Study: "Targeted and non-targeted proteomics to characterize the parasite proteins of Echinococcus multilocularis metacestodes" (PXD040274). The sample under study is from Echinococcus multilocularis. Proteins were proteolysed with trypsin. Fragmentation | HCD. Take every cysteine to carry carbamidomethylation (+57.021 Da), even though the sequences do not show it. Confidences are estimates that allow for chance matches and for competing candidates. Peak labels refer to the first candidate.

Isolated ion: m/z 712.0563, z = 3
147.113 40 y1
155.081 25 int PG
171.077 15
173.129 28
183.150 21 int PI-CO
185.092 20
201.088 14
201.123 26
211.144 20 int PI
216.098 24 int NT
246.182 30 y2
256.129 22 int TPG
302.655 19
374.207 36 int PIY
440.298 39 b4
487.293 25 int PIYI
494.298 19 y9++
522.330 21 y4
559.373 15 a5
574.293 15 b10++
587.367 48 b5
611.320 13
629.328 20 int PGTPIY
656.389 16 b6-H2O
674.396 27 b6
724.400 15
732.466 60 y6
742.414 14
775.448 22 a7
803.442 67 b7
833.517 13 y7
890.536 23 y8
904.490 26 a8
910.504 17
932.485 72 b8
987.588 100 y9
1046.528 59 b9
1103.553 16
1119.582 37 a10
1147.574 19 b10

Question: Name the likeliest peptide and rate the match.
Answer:
- RGIIFSEENTPGTPIYIVK (prob. 99%)

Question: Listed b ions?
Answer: b4, b5, b6, b7, b8, b9 and b10.

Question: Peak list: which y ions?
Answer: y1, y2, y4, y6, y7, y8 and y9.